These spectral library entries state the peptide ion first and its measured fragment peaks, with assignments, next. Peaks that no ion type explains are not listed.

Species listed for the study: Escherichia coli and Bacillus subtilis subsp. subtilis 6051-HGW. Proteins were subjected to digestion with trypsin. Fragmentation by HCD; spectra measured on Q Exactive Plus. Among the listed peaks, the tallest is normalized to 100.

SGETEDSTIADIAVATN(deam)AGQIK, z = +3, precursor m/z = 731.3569
159.0763	7	internal GE-CO
171.1128	12	internal AV
187.0710	10	internal GE
213.0862	7	internal ET-H2O
231.0979	7	internal ET
260.1965	16	y2
272.1603	4	internal VAT
274.1029	20	b3
288.1201	4	internal GET
300.1552	15	internal IAD
371.1922	4	internal ADIA
375.1523	9	b4
393.2130	4	y8-H2O²⁺
442.7479	8	y9-H2O²⁺
445.2761	25	y4
486.1855	8	b5-H2O
504.1960	9	b5
516.3136	57	y5
619.2237	13	b6
631.3408	62	y6
706.2559	7	b7
714.3768	7	y7-H2O
785.4168	25	y8-H2O
789.2874	15	b8-H2O
803.4243	100	y8
807.3062	11	b8
884.4883	11	y9-H2O
902.3674	12	b9-H2O
920.3737	13	b9
955.5266	10	y10-H2O
973.5402	39	y10
991.4230	8	b10
1088.4346	11	b11-H2O
1106.4486	68	b11
1219.5363	7	b12
1272.5703	4	b13-H2O
1290.5659	9	b13
How sure: secure

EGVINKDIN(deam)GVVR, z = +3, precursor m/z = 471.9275
102.0554	13	a1
159.0765	41	a2
169.0612	12	b2-H2O
175.1189	33	y1
187.0717	22	b2
243.1450	8	internal NK
274.1877	10	y2
358.1707	13	internal NKD
430.2779	59	y4
451.2561	9	y8²⁺
508.2806	26	y9²⁺
545.3037	100	y5
658.3881	26	y6
738.3762	34	b7-H2O
773.4082	38	y7
How sure: secure